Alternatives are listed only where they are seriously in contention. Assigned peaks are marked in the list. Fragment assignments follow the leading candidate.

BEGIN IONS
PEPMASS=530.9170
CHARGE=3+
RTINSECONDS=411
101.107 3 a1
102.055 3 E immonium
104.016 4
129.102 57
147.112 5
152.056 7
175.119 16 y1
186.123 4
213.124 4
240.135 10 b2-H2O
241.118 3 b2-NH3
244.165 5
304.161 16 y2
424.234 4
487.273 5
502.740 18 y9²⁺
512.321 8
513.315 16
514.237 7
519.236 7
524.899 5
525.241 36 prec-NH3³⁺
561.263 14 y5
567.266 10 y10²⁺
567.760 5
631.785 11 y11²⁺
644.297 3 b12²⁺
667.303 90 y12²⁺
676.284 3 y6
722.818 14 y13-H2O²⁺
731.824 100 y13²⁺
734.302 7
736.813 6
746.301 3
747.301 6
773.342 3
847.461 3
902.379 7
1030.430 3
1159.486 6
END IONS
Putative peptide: KEAEETRADGAEER
How sure: 0.99
Mods: none
Chemical formula: C62H103N21O28
Protein's organism: Akkermansia muciniphila
Measured neutral mass: 1589.729 Da

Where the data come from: Sample origin: Akkermansia muciniphila ATCC BAA-835. Proteolysis was carried out with trypsin. Recorded with HCD fragmentation (instrument: Orbitrap Exploris 480).